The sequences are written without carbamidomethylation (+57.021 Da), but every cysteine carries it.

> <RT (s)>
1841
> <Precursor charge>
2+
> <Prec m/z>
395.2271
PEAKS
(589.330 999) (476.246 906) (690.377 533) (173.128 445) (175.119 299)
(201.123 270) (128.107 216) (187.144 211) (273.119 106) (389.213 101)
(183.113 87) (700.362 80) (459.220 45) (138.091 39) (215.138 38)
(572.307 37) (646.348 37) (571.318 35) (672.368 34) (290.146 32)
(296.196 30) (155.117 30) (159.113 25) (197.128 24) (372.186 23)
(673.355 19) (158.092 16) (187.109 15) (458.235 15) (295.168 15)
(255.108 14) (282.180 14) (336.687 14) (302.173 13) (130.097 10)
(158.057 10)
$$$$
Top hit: VTISVDR
Posterior probability: 99%
Mods: none; Theoretical neutral mass: 788.4392 Da; Mass error: +0.5 ppm; Matched intensity: 91%; Backbone bonds with an ion: 6 of 6; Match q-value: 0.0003; Precursor neutral mass: 788.440 Da
Identified fragments:
y5 589.330
y4 476.246
y6 690.377
a2 173.128
y1 175.119
b2 201.123
internal TI-CO 187.144
y2-NH3 273.119
y3 389.213
b2-H2O 183.113
y4-NH3 459.220
internal TI 215.138
y5-NH3 572.307
y5-H2O 571.318
y6-H2O 672.368
y2 290.146
b3-H2O 296.196
internal SV-CO 159.113
internal TI-H2O 197.128
y3-NH3 372.186
y6-NH3 673.355
y1-NH3 158.092
internal SV 187.109
y4-H2O 458.235
y5 2+ 295.168
y6-H2O 2+ 336.687
internal TIS 302.173

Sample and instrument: Sample from Homo sapiens. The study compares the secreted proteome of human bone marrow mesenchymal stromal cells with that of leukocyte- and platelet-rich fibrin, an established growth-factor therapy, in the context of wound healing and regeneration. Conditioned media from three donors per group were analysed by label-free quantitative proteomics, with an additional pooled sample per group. Experimental condition: material: L-PRF conditioned medium; extract: conditioned medium, 3 kDa ultrafiltration. Digestion enzyme: trypsin. MS2 spectra: HCD, acquired on LTQ Orbitrap Elite.